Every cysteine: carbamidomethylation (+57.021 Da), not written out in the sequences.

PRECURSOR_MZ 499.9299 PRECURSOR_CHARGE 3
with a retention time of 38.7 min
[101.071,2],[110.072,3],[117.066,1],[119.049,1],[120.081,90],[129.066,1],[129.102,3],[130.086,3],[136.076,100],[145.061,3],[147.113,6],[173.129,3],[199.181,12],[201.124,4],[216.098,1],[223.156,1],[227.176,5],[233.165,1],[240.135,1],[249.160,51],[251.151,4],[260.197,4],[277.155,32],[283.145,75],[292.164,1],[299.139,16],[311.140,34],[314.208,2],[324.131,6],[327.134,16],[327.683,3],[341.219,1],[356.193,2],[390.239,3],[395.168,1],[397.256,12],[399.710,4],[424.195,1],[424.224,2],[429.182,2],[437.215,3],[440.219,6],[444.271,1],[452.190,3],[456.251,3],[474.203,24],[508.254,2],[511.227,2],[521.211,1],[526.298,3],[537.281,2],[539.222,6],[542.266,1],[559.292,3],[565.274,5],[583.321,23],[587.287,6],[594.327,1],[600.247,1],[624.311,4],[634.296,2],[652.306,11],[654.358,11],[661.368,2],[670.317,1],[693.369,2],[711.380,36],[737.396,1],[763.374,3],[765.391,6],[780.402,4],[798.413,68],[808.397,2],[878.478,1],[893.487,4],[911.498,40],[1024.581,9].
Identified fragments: y1 +K = 147.113, y2 +L = 260.197, y3 +H = 397.256, y4 +E = 526.298, y5 +G = 583.321, y5^2 = 292.164, y6 +A = 654.358, y6^2 = 327.683, y7 +G = 711.380, y7^2 = 356.193, y8 +S = 798.413, y8^2 = 399.710, y9 +L = 911.498, y9^2 = 456.251, y10 +L = 1024.581, y11^2 +Y = 594.327, b2 +FY = 311.140, b3 +Y = 474.203, b4 +L = 587.287, y1-18 = 129.102, y1-17 = 130.086, y7-18 = 693.369, y8-18 = 780.402, y9-18 = 893.487, a2 = 283.145, a4 = 559.292, int. GA-28 = 101.071, int. SG-28 = 117.066, int. GA = 129.066, int. SG = 145.061, int. LS-28 = 173.129, int. LL-28 = 199.181, int. LS = 201.124, int. SGA = 216.098, int. HL-28 = 223.156, int. LL = 227.176, int. YL-28 = 249.160, int. HL = 251.151, int. YL = 277.155, int. YY-28 = 299.139, int. LLS = 314.208, int. GEH = 324.131, int. YY = 327.134, int. YLL = 390.239, int. AGEH = 395.168, int. GEHL = 437.215, int. YYL = 440.219, H immonium = 110.072, F immonium = 120.081, Y immonium = 136.076
ID: FYYLLSGAGEHLK (prob. 99%)
PTMs: none; Theoretical neutral mass: 1496.7664 Da; Bonds covered: 11 of 12; From protein: Myosin-9 (MYH9, P35579); Species: Homo sapiens

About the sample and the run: Taxon: Homo sapiens. Fragmentation: HCD.